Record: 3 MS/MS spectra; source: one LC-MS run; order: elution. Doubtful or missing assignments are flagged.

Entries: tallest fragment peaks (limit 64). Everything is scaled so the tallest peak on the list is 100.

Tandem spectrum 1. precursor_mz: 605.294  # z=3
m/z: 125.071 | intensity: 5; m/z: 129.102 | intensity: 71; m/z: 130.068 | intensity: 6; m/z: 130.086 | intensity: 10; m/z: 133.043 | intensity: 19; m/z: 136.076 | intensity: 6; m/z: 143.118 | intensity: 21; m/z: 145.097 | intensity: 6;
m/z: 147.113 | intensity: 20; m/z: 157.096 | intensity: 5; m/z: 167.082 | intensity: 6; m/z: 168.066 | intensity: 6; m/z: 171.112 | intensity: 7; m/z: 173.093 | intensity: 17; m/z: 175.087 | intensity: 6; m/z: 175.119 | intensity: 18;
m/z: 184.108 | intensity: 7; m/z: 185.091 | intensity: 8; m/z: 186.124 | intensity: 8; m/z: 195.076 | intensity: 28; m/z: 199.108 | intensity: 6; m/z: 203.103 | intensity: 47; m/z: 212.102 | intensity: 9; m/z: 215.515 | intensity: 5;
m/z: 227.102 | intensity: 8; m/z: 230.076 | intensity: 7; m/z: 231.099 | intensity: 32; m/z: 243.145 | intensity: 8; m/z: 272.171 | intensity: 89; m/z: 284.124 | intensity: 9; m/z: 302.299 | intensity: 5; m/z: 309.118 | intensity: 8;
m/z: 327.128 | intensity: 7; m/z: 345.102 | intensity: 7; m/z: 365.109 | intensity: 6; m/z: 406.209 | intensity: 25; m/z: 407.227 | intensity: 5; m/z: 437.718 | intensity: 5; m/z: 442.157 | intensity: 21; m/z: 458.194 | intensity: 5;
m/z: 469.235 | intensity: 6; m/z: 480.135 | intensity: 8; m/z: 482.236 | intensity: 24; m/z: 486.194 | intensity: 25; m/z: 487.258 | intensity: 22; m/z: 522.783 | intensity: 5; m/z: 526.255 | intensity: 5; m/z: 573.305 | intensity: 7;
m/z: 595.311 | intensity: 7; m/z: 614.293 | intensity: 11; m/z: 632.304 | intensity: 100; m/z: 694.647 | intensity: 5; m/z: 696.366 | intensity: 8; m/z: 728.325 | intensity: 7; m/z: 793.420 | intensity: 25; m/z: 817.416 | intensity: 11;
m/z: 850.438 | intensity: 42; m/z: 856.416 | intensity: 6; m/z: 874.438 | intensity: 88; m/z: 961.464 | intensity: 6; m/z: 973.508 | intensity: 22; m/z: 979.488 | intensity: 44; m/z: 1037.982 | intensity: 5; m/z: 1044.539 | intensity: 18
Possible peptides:
* NPNDDLTAVGGKPEGW[+15.9949]K (prob. 70%)
Neutral mass: 1812.860 Da
Fragment ions:
m/z: 125.071 | intensity: 5 | ion: unknown; m/z: 129.102 | intensity: 71 | ion: y1-H2O+; m/z: 130.068 | intensity: 6 | ion: unknown; m/z: 130.086 | intensity: 10 | ion: y1-NH3+; m/z: 133.043 | intensity: 19 | ion: unknown; m/z: 136.076 | intensity: 6 | ion: unknown; m/z: 143.118 | intensity: 21 | ion: unknown; m/z: 145.097 | intensity: 6 | ion: unknown;
m/z: 147.113 | intensity: 20 | ion: y1+; m/z: 157.096 | intensity: 5 | ion: unknown; m/z: 167.082 | intensity: 6 | ion: unknown; m/z: 168.066 | intensity: 6 | ion: unknown; m/z: 171.112 | intensity: 7 | ion: unknown; m/z: 173.093 | intensity: 17 | ion: unknown; m/z: 175.087 | intensity: 6 | ion: unknown; m/z: 175.119 | intensity: 18 | ion: unknown;
m/z: 184.108 | intensity: 7 | ion: a2+; m/z: 185.091 | intensity: 8 | ion: unknown; m/z: 186.124 | intensity: 8 | ion: unknown; m/z: 195.076 | intensity: 28 | ion: b2-NH3+; m/z: 199.108 | intensity: 6 | ion: unknown; m/z: 203.103 | intensity: 47 | ion: unknown; m/z: 212.102 | intensity: 9 | ion: b2+; m/z: 215.515 | intensity: 5 | ion: unknown;
m/z: 227.102 | intensity: 8 | ion: unknown; m/z: 230.076 | intensity: 7 | ion: unknown; m/z: 231.099 | intensity: 32 | ion: unknown; m/z: 243.145 | intensity: 8 | ion: int(GGK); m/z: 272.171 | intensity: 89 | ion: unknown; m/z: 284.124 | intensity: 9 | ion: int(PEG); m/z: 302.299 | intensity: 5 | ion: unknown; m/z: 309.118 | intensity: 8 | ion: b3-NH3+;
m/z: 327.128 | intensity: 7 | ion: int(PND); m/z: 345.102 | intensity: 7 | ion: int(NDD); m/z: 365.109 | intensity: 6 | ion: unknown; m/z: 406.209 | intensity: 25 | ion: y3+; m/z: 407.227 | intensity: 5 | ion: unknown; m/z: 437.718 | intensity: 5 | ion: y8++; m/z: 442.157 | intensity: 21 | ion: int(PNDD); m/z: 458.194 | intensity: 5 | ion: unknown;
m/z: 469.235 | intensity: 6 | ion: unknown; m/z: 480.135 | intensity: 8 | ion: unknown; m/z: 482.236 | intensity: 24 | ion: unknown; m/z: 486.194 | intensity: 25 | ion: int(PEGW[+15.9949]); m/z: 487.258 | intensity: 22 | ion: y9++; m/z: 522.783 | intensity: 5 | ion: y10++; m/z: 526.255 | intensity: 5 | ion: unknown; m/z: 573.305 | intensity: 7 | ion: y11++;
m/z: 595.311 | intensity: 7 | ion: unknown; m/z: 614.293 | intensity: 11 | ion: y5-H2O+; m/z: 632.304 | intensity: 100 | ion: y5+; m/z: 694.647 | intensity: 5 | ion: unknown; m/z: 696.366 | intensity: 8 | ion: unknown; m/z: 728.325 | intensity: 7 | ion: unknown; m/z: 793.420 | intensity: 25 | ion: unknown; m/z: 817.416 | intensity: 11 | ion: y7+;
m/z: 850.438 | intensity: 42 | ion: unknown; m/z: 856.416 | intensity: 6 | ion: y8-H2O+; m/z: 874.438 | intensity: 88 | ion: y8+; m/z: 961.464 | intensity: 6 | ion: unknown; m/z: 973.508 | intensity: 22 | ion: y9+; m/z: 979.488 | intensity: 44 | ion: unknown; m/z: 1037.982 | intensity: 5 | ion: unknown; m/z: 1044.539 | intensity: 18 | ion: y10+

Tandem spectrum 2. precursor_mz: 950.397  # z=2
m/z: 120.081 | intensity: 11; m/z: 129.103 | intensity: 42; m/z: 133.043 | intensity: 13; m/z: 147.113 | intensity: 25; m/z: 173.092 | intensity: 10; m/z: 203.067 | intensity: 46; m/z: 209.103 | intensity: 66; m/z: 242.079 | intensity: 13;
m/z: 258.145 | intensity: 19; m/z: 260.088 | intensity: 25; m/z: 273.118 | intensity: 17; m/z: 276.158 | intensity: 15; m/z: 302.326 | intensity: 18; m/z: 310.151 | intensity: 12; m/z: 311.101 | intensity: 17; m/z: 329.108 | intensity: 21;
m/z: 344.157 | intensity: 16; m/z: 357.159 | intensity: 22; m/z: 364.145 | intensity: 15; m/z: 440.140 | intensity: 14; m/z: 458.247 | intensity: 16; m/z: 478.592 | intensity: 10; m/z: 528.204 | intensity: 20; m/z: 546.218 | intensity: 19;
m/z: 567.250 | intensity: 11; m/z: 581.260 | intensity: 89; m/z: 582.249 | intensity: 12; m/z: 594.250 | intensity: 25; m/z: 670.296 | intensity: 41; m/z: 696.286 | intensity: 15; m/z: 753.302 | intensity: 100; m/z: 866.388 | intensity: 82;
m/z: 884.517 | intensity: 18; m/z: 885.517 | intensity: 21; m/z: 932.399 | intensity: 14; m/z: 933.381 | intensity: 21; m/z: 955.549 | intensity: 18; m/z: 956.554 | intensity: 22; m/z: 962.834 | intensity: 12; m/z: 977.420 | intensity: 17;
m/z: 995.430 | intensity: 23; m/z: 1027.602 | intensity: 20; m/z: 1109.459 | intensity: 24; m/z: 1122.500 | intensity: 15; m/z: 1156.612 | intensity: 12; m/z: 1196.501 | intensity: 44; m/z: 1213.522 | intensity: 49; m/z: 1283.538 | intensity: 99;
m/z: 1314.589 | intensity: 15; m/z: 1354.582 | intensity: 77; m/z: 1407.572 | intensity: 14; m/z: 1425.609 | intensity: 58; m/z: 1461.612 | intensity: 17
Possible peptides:
* SDGSQAASSNELGDSW[+31.9898]EK (prob. 90%)
Formula: C75H114N22O36
Calculated mass: 1898.7766 Da
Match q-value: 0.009
Protein: Mucin-2 (Fcgbpl1, E9PVG8)
Residues: 986-1003
Neutral mass: 1898.779 Da
Order not fixed by the main ion series: S1-D2, S4-Q5, S15-W16
Fragment ions:
m/z: 120.081 | intensity: 11 | ion: unknown; m/z: 129.103 | intensity: 42 | ion: y1-H2O+; m/z: 133.043 | intensity: 13 | ion: unknown; m/z: 147.113 | intensity: 25 | ion: y1+; m/z: 173.092 | intensity: 10 | ion: unknown; m/z: 203.067 | intensity: 46 | ion: b2+; m/z: 209.103 | intensity: 66 | ion: unknown; m/z: 242.079 | intensity: 13 | ion: b3-H2O+;
m/z: 258.145 | intensity: 19 | ion: y2-H2O+; m/z: 260.088 | intensity: 25 | ion: b3+; m/z: 273.118 | intensity: 17 | ion: int(GSQ); m/z: 276.158 | intensity: 15 | ion: y2+; m/z: 302.326 | intensity: 18 | ion: unknown; m/z: 310.151 | intensity: 12 | ion: unknown; m/z: 311.101 | intensity: 17 | ion: unknown; m/z: 329.108 | intensity: 21 | ion: b4-H2O+;
m/z: 344.157 | intensity: 16 | ion: int(GSQA); m/z: 357.159 | intensity: 22 | ion: unknown; m/z: 364.145 | intensity: 15 | ion: unknown; m/z: 440.140 | intensity: 14 | ion: unknown; m/z: 458.247 | intensity: 16 | ion: unknown; m/z: 478.592 | intensity: 10 | ion: unknown; m/z: 528.204 | intensity: 20 | ion: b6-H2O+; m/z: 546.218 | intensity: 19 | ion: b6+;
m/z: 567.250 | intensity: 11 | ion: unknown; m/z: 581.260 | intensity: 89 | ion: y4+; m/z: 582.249 | intensity: 12 | ion: unknown; m/z: 594.250 | intensity: 25 | ion: unknown; m/z: 670.296 | intensity: 41 | ion: unknown; m/z: 696.286 | intensity: 15 | ion: y5+; m/z: 753.302 | intensity: 100 | ion: y6+; m/z: 866.388 | intensity: 82 | ion: y7+;
m/z: 884.517 | intensity: 18 | ion: unknown; m/z: 885.517 | intensity: 21 | ion: unknown; m/z: 932.399 | intensity: 14 | ion: unknown; m/z: 933.381 | intensity: 21 | ion: unknown; m/z: 955.549 | intensity: 18 | ion: unknown; m/z: 956.554 | intensity: 22 | ion: unknown; m/z: 962.834 | intensity: 12 | ion: unknown; m/z: 977.420 | intensity: 17 | ion: y8-H2O+;
m/z: 995.430 | intensity: 23 | ion: y8+; m/z: 1027.602 | intensity: 20 | ion: unknown; m/z: 1109.459 | intensity: 24 | ion: y9+; m/z: 1122.500 | intensity: 15 | ion: unknown; m/z: 1156.612 | intensity: 12 | ion: unknown; m/z: 1196.501 | intensity: 44 | ion: y10+; m/z: 1213.522 | intensity: 49 | ion: unknown; m/z: 1283.538 | intensity: 99 | ion: y11+;
m/z: 1314.589 | intensity: 15 | ion: unknown; m/z: 1354.582 | intensity: 77 | ion: y12+; m/z: 1407.572 | intensity: 14 | ion: unknown; m/z: 1425.609 | intensity: 58 | ion: y13+; m/z: 1461.612 | intensity: 17 | ion: unknown

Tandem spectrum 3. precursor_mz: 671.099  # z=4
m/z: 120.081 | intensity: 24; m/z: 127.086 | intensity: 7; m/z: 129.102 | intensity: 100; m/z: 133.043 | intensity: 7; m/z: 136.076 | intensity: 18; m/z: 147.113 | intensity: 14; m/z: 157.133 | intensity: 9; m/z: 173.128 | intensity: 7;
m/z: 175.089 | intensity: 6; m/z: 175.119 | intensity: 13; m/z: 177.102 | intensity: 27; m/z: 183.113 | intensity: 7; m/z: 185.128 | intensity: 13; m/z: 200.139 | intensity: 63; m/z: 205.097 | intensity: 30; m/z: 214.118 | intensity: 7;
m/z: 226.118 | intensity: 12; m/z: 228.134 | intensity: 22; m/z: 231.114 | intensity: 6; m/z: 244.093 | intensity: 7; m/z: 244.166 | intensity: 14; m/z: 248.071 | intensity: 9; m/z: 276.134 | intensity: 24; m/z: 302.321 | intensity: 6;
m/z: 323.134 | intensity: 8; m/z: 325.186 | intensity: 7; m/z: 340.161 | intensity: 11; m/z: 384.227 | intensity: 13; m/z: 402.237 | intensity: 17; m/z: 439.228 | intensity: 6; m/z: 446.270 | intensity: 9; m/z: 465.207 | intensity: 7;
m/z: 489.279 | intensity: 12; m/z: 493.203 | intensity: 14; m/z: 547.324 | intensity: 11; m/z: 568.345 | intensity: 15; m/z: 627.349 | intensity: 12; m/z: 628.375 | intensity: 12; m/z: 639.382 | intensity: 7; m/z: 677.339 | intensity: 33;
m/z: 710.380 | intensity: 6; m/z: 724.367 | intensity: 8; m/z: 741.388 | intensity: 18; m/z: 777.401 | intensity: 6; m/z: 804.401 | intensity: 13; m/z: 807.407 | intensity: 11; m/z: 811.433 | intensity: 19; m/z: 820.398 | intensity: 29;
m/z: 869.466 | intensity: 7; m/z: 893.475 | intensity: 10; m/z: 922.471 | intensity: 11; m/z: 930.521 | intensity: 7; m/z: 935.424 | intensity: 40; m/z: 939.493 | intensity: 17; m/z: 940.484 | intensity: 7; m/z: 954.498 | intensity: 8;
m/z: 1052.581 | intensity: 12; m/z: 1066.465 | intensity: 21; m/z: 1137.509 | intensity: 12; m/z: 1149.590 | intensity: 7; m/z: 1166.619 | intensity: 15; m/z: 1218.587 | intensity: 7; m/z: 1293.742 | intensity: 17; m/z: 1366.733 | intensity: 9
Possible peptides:
* KTATPQNVNISC[+57.0215]SLNLQTYTGNKK selected as M+1 (prob. 99%)
Formula: C113H190N34O39S
Calculated mass: 2679.3650 Da
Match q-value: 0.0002
Protein: Protein-glutamine gamma-glutamyltransferase 4 (Tgm4, Q8BZH1)
Residues: 483-506
Neutral mass: 2680.367 Da (M+1 peak)
Order not fixed by the main ion series: K1-T4, P5-Q6, V8-N9, S11-C12, S13-L14, G21-K23
Fragment ions:
m/z: 120.081 | intensity: 24 | ion: unknown; m/z: 127.086 | intensity: 7 | ion: unknown; m/z: 129.102 | intensity: 100 | ion: y1-H2O+; m/z: 133.043 | intensity: 7 | ion: imm(C(cam)); m/z: 136.076 | intensity: 18 | ion: imm(Y); m/z: 147.113 | intensity: 14 | ion: y1+; m/z: 157.133 | intensity: 9 | ion: unknown; m/z: 173.128 | intensity: 7 | ion: unknown;
m/z: 175.089 | intensity: 6 | ion: unknown; m/z: 175.119 | intensity: 13 | ion: unknown; m/z: 177.102 | intensity: 27 | ion: unknown; m/z: 183.113 | intensity: 7 | ion: y5+++; m/z: 185.128 | intensity: 13 | ion: unknown; m/z: 200.139 | intensity: 63 | ion: unknown; m/z: 205.097 | intensity: 30 | ion: unknown; m/z: 214.118 | intensity: 7 | ion: unknown;
m/z: 226.118 | intensity: 12 | ion: unknown; m/z: 228.134 | intensity: 22 | ion: unknown; m/z: 231.114 | intensity: 6 | ion: unknown; m/z: 244.093 | intensity: 7 | ion: unknown; m/z: 244.166 | intensity: 14 | ion: unknown; m/z: 248.071 | intensity: 9 | ion: unknown; m/z: 276.134 | intensity: 24 | ion: unknown; m/z: 302.321 | intensity: 6 | ion: unknown;
m/z: 323.134 | intensity: 8 | ion: unknown; m/z: 325.186 | intensity: 7 | ion: unknown; m/z: 340.161 | intensity: 11 | ion: int(PQN); m/z: 384.227 | intensity: 13 | ion: b4-H2O+; m/z: 402.237 | intensity: 17 | ion: b4+; m/z: 439.228 | intensity: 6 | ion: int(PQNV); m/z: 446.270 | intensity: 9 | ion: y4+; m/z: 465.207 | intensity: 7 | ion: unknown;
m/z: 489.279 | intensity: 12 | ion: unknown; m/z: 493.203 | intensity: 14 | ion: unknown; m/z: 547.324 | intensity: 11 | ion: y5+; m/z: 568.345 | intensity: 15 | ion: unknown; m/z: 627.349 | intensity: 12 | ion: b6+; m/z: 628.375 | intensity: 12 | ion: unknown; m/z: 639.382 | intensity: 7 | ion: unknown; m/z: 677.339 | intensity: 33 | ion: unknown;
m/z: 710.380 | intensity: 6 | ion: y6+; m/z: 724.367 | intensity: 8 | ion: b7-NH3+; m/z: 741.388 | intensity: 18 | ion: b7+; m/z: 777.401 | intensity: 6 | ion: unknown; m/z: 804.401 | intensity: 13 | ion: unknown; m/z: 807.407 | intensity: 11 | ion: y14++; m/z: 811.433 | intensity: 19 | ion: y7+; m/z: 820.398 | intensity: 29 | ion: unknown;
m/z: 869.466 | intensity: 7 | ion: unknown; m/z: 893.475 | intensity: 10 | ion: unknown; m/z: 922.471 | intensity: 11 | ion: y8-NH3+; m/z: 930.521 | intensity: 7 | ion: unknown; m/z: 935.424 | intensity: 40 | ion: unknown; m/z: 939.493 | intensity: 17 | ion: y8+; m/z: 940.484 | intensity: 7 | ion: unknown; m/z: 954.498 | intensity: 8 | ion: b9+;
m/z: 1052.581 | intensity: 12 | ion: y9+; m/z: 1066.465 | intensity: 21 | ion: unknown; m/z: 1137.509 | intensity: 12 | ion: unknown; m/z: 1149.590 | intensity: 7 | ion: y10-NH3+; m/z: 1166.619 | intensity: 15 | ion: y10+; m/z: 1218.587 | intensity: 7 | ion: unknown; m/z: 1293.742 | intensity: 17 | ion: unknown; m/z: 1366.733 | intensity: 9 | ion: y12+

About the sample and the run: The sample originates from Mus musculus. Sample details: material: prostate; treatment: untreated; time: 8 weeks. For digestion, trypsin was used. The mass spectrometer used was Q Exactive, with HCD as the fragmentation method.